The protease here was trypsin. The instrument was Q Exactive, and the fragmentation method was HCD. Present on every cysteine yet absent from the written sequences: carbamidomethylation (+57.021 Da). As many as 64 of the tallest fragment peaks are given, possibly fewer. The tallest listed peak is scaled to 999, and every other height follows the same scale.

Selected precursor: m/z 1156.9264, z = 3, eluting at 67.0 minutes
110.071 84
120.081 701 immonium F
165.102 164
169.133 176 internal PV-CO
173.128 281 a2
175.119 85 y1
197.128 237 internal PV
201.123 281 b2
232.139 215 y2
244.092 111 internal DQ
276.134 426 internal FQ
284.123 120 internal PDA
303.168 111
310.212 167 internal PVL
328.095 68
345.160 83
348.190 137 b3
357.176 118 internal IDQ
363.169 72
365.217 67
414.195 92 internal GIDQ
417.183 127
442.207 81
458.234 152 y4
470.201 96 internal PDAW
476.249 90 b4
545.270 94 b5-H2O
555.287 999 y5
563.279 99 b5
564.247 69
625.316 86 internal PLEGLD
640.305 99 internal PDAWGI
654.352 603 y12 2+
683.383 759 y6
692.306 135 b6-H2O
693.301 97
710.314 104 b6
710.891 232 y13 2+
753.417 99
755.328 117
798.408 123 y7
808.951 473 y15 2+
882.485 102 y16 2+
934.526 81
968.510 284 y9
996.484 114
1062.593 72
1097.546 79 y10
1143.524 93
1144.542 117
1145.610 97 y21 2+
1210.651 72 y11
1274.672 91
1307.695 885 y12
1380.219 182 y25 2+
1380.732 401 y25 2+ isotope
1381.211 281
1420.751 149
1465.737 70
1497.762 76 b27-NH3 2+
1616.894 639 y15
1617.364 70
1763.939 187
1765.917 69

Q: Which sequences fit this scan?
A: SLFQSM(ox)PDAWGIDQLFPVLPLEGLDKPPEGR
Chance of being right: 0.99